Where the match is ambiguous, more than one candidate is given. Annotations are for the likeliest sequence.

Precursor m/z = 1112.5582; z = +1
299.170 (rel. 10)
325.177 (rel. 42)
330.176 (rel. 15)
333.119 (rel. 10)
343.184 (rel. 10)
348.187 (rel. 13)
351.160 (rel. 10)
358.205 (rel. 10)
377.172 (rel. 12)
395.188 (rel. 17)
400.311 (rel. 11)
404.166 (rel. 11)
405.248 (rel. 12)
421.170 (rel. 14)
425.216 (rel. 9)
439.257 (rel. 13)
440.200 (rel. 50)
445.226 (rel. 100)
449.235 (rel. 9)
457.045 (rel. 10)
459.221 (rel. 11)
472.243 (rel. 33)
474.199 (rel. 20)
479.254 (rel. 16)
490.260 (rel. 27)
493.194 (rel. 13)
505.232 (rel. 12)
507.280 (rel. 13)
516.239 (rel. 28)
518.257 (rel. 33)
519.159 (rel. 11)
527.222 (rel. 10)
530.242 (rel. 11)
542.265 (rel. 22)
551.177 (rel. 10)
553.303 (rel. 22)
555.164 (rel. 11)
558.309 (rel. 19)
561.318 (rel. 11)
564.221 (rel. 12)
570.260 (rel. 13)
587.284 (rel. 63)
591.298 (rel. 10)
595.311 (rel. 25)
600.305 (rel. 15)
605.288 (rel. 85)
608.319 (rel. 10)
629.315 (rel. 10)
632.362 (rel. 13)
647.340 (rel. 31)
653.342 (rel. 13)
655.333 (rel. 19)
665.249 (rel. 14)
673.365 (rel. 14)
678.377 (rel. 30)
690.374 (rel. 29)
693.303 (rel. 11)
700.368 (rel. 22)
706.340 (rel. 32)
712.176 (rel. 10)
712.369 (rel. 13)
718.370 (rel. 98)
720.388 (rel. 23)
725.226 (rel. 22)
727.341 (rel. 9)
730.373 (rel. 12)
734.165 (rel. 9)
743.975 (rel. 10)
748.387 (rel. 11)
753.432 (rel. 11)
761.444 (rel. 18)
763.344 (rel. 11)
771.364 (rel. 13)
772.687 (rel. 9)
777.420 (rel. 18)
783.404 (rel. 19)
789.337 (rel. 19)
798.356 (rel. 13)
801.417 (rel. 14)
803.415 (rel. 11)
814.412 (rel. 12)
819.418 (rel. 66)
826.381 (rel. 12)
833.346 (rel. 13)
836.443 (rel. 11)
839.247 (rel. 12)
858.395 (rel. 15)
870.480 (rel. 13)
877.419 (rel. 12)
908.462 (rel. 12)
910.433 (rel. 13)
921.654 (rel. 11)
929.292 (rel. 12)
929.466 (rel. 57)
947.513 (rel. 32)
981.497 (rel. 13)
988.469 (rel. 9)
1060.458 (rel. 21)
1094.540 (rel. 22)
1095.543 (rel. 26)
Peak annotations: y3 +TQF (395.188); y5 +SI (595.311); b5 (518.257); b6 +S (605.288); b7 +I (718.370); b8 +T (819.418); y4-H2O (490.260); y8-H2O (910.433); b6-H2O (587.284); b7-H2O (700.368); b8-H2O (801.417); b9-H2O (929.466); a7 (690.374); precursor-H2O (1094.540); FSI-H2O internal (330.176); FSI internal (348.187); ADFS internal (421.170); FSIT internal (449.235); precursor-H2O iso1 (1095.543)
Peptide candidates: {"LAADFSITQF": 0.99}
Mods: none
Theoretical neutral mass: 1111.5550 Da
Bond coverage: 4 of 9
Precursor neutral mass: 1111.551 Da
Residues whose order the peaks leave open: L1-F5, Q9-F10

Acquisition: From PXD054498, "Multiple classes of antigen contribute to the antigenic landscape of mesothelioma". This one is from Homo sapiens. The peptides under study were measured in the absence of a protease digestion step. Source instrument: Bruker Daltonics timsTOF series.